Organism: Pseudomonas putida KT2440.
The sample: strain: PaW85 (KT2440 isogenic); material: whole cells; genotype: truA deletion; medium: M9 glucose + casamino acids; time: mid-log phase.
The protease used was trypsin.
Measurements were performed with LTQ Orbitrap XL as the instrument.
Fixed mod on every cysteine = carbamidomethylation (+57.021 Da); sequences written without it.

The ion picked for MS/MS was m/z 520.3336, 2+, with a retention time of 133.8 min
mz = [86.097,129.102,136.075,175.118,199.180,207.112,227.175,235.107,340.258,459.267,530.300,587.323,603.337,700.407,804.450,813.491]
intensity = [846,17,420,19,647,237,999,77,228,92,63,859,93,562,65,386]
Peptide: LIILGAGGLGR
Match confidence: low
Not ruled out: ILILGAGGAVR - very low; ILLLGAGGAVR - very low
Observed mass: 1038.653 Da
Fragment ions for the first candidate: b2 (227.18), y7 (587.32), imm. L/I (86.10), a2 (199.18), y8 (700.41), y9 (813.49), b3 (340.26), y5 (459.27), y6 (530.30), y1 (175.12)